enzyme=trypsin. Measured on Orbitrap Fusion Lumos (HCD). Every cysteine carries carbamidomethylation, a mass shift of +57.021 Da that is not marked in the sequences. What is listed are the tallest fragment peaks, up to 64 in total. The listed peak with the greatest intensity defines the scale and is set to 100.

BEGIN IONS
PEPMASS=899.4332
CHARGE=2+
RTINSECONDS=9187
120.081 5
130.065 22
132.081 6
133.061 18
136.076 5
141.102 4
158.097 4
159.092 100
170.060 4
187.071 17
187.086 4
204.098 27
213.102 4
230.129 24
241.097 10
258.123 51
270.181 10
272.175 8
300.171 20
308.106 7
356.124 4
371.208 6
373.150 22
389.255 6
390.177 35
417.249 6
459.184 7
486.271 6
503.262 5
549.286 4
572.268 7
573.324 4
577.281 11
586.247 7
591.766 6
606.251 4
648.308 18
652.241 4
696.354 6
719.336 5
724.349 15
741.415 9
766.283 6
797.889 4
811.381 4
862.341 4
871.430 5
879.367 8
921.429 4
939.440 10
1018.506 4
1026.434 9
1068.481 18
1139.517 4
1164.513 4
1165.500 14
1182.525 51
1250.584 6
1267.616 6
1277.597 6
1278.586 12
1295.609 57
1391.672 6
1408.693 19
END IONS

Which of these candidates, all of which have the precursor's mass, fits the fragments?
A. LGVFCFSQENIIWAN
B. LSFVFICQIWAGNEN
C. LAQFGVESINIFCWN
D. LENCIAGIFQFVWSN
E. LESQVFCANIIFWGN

Answer: A

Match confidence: 99%
Assignments: 120.081: imm. F, 133.061: y1, 159.092: imm. W, 187.071: y2-17, 204.098: y2, 230.129: int. WA-28, 258.123: int. WA, 270.181: b3, 272.175: int. IW-28, 300.171: int. IW, 308.106: int. FC, 371.208: int. IWA, 373.150: y3-17, 389.255: a4, 390.177: y3, 417.249: b4, 459.184: int. SQEN, 503.262: y4, 549.286: a5, 577.281: b5, 696.354: a6, 724.349: b6, 811.381: b7, 921.429: b8-18, 939.440: b8, 1068.481: b9, 1164.513: b10-18, 1165.500: b10-17, 1182.525: b10, 1267.616: a11, 1277.597: b11-18, 1278.586: b11-17, 1295.609: b11, 1391.672: b12-17, 1408.693: b12